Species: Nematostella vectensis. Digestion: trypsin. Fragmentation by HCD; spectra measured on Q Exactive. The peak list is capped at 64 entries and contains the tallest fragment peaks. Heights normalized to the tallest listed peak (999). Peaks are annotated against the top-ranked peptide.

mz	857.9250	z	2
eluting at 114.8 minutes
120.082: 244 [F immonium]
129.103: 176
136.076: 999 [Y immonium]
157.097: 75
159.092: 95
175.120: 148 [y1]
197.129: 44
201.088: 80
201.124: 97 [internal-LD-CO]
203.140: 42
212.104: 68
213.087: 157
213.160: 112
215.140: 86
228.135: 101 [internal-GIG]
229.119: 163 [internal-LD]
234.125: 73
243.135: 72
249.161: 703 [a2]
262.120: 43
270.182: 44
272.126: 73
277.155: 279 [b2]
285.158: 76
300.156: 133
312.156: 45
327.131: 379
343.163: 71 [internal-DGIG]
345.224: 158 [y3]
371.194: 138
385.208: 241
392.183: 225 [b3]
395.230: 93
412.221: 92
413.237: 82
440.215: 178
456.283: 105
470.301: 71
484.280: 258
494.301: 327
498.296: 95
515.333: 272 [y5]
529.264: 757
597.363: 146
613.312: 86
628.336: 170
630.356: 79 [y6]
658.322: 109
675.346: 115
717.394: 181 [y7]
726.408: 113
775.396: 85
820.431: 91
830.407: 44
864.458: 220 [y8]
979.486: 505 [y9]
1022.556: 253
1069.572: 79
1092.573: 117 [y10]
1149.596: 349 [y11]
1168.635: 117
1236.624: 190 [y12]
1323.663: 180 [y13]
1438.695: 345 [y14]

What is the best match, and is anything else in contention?
YLDSSGIDFSDGIGLR
Estimated probability: 0.99

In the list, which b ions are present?
b2 and b3.

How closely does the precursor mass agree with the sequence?
The computed m/z is 857.9178; the error is therefore +8.4 ppm.

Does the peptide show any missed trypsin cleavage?
No.

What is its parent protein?
Dynactin subunit 2 (NEMVEDRAFT_v1g242304, A7S251), residues 60 to 75.